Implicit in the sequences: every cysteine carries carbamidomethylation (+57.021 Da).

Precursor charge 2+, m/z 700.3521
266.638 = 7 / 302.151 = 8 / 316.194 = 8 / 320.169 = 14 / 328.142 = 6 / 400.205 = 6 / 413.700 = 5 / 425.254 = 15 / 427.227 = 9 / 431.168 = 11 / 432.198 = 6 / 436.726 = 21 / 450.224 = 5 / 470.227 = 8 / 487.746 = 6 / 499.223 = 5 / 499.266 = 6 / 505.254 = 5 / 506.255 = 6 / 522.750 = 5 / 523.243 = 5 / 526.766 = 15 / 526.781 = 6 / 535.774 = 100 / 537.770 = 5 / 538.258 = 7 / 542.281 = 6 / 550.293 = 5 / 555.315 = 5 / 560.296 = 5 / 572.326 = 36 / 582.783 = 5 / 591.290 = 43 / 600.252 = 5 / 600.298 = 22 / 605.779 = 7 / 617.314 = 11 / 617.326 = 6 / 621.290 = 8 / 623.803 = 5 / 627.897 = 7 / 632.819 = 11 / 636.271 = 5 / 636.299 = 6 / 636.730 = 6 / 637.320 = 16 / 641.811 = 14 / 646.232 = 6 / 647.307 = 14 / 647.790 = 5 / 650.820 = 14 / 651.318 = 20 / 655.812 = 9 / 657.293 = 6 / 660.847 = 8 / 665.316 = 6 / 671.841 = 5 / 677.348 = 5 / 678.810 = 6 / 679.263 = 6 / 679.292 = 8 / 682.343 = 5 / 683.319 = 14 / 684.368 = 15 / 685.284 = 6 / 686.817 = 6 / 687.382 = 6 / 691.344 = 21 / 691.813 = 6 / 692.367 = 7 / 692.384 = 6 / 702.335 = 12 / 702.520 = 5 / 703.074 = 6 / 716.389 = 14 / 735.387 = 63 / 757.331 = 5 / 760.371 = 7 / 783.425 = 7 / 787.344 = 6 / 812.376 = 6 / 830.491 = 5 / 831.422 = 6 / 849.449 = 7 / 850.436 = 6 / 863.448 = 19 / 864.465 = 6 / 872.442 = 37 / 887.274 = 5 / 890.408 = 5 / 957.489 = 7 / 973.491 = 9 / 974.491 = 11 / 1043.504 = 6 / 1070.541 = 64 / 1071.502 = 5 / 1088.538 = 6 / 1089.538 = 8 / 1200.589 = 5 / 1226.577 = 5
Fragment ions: 425.254 [y3], 436.726 [y6²⁺], 499.223 [internal PTHY], 526.781 [y8-H2O²⁺], 535.774 [y8²⁺], 572.326 [y4], 591.290 [y9-H2O²⁺], 600.298 [y9²⁺], 641.811 [y10-H2O²⁺], 647.307 [b6-H2O], 650.820 [y10²⁺], 651.318 [y10²⁺ iso1], 665.316 [b6], 691.344 [precursor-H2O²⁺], 735.387 [y5], 872.442 [y6], 973.491 [y7], 1070.541 [y8], 1088.538 [b9], 1089.538 [b9 iso1]
Match: VTEPTHYFIHR
Confidence: confident, 99%
Alternative assignments: n/a
Precursor mass error: -10.6 ppm; Intensity explained: 48%; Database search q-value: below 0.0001; Precursor neutral mass: 1398.690 Da; Peptide ends: one end was not made by the enzyme; Stretches of unproven order: H10-R11

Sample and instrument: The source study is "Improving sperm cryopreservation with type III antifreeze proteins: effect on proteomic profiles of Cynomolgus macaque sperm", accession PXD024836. The sample: organism: Macaca fascicularis; material: sperm. Enzymatic digestion was performed using trypsin. Acquisition instrument: timsTOF Pro.